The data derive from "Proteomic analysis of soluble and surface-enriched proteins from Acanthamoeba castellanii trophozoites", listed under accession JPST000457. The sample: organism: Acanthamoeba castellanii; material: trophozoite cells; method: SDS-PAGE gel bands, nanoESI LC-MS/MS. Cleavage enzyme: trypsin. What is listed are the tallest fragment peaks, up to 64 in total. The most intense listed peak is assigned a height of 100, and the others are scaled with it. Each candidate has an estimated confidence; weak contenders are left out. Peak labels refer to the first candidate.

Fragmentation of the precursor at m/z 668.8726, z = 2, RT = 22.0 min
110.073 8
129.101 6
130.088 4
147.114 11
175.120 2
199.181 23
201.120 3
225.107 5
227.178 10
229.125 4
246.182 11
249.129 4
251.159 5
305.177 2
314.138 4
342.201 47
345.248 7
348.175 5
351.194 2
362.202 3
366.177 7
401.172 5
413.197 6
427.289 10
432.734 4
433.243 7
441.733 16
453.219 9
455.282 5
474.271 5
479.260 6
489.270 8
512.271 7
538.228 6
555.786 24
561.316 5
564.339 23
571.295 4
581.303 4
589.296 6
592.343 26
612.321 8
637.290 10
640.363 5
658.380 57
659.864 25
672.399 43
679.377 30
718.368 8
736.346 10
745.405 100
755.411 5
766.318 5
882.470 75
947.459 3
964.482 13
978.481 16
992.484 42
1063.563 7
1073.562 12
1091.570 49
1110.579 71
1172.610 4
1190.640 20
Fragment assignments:
m/z 110.073: H immonium
m/z 129.101: y1-H2O
m/z 130.088: y1-NH3
m/z 147.114: y1
m/z 199.181: a2
m/z 227.178: b2
m/z 246.182: y2
m/z 342.201: b3
m/z 345.248: y3
m/z 366.177: int DLH
m/z 427.289: a4
m/z 432.734: y8-H2O²⁺
m/z 441.733: y8²⁺
m/z 455.282: b4
m/z 479.260: int IDLH
m/z 489.270: y9-H2O²⁺
m/z 512.271: int PSEVV
m/z 555.786: y10²⁺
m/z 561.316: y5
m/z 592.343: b5
m/z 640.363: y6-H2O
m/z 658.380: y6
m/z 659.864: precursor-H2O²⁺
m/z 679.377: b6
m/z 745.405: y7
m/z 882.470: y8
m/z 1073.562: b10-H2O
m/z 1091.570: b10
m/z 1110.579: y10
m/z 1172.610: b11-H2O
m/z 1190.640: b11
Best hit: LIDLHSPSEVVK
Probability: 0.99
Modified residues: none
Molecular formula: C60H101N15O19
Bonds covered: 9 of 11
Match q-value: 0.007
Neutral mass: 1335.731 Da
Residues the ladder does not order: S8-E9